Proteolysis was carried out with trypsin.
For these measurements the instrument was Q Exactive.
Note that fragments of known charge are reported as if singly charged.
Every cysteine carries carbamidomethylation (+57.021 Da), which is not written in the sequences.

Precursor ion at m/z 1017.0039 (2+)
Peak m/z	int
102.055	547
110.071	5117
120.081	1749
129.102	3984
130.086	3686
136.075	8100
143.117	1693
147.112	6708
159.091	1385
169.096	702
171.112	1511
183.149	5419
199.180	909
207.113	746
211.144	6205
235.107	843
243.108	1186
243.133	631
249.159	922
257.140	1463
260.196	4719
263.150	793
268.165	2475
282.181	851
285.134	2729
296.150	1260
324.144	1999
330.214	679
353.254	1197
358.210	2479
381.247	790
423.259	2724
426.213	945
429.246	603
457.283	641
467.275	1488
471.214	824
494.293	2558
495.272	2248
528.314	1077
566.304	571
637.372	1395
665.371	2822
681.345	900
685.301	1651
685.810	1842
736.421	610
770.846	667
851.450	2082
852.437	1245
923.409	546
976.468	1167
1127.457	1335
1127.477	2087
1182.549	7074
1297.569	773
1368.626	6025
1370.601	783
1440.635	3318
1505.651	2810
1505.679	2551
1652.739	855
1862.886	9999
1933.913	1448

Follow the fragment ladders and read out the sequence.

Taking the precursor at m/z 1017.0039 with its charge of 2+, we get a neutral mass of 2031.993 Da.

Here is the y series, read from the C-terminus and starting from water plus a proton (19.018):
y1 147.112: +128.094 = K
y2 260.196: +113.084 = L/I
y3 423.259: +163.063 = Y
y4 494.293: +71.034 = A
y6 736.421: +242.128 = perhaps E + L/I, or K + N (order unknown)
y? 1368.626: +632.205 = a gap (residues unknown)
y? 1505.679: +137.053 = H
y? 1652.739: +147.060 = F
y? 1862.886: +210.147 = perhaps L/I + P (order unknown)
y? 1933.913: +71.027 = A
The last y ion falls 99.09 short of MH+, which corresponds to V

From the N-terminus, the b series, with one proton (1.007) as its origin:
b2 171.112: +170.105 = perhaps A + V, or G + L/I (order unknown)
b3 268.165: +97.053 = P
b4 381.247: +113.082 = L/I
b5 528.314: +147.067 = F
b6 665.371: +137.057 = H
b7 851.450: +186.079 = W
b? 1182.549: +331.099 = a gap (residues unknown)
b? 1297.569: +115.020 = D

These steps get as far as VAPLFHW[gap 331.099]D[gap 242.128]AYLK, leaving the gaps open. I and L are not distinguished.

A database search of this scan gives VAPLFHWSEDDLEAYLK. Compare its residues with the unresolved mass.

SED accounts for the 331.099 gap (calc. 331.102).
LE accounts for the 242.128 gap (calc. 242.127).
The peptide's calculated mass is 2031.994 Da.

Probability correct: 0.99
Ion assignments: 147.112 (y1), 260.196 (y2), 423.259 (y3), 494.293 (y4), 736.421 (y6), 1368.626 (y11), 1505.679 (y12), 1652.739 (y13), 1862.886 (y15), 1933.913 (y16), 171.112 (b2), 268.165 (b3), 381.247 (b4), 528.314 (b5), 665.371 (b6), 851.450 (b7), 1182.549 (b10), 1297.569 (b11), 129.102 (y1-H2O), 130.086 (y1-NH3), 143.117 (a2), 353.254 (a4), 169.096 (int(AP)), 183.149 (int(PL-CO)), 207.113 (int(AY-CO)), 211.144 (int(PL)), 235.107 (int(AY)), 243.133 (int(LE)), 257.140 (int(FH-CO)), 282.181 (int(APL)), 285.134 (int(FH)), 296.150 (int(HW-CO)), 324.144 (int(HW)), 358.210 (int(PLF)), 429.246 (int(APLF)), 471.214 (int(FHW)), 495.272 (int(PLFH)), 681.345 (int(PLFHW)), 102.055 (E immonium), 110.071 (H immonium), 120.081 (F immonium), 136.075 (Y immonium), 159.091 (W immonium)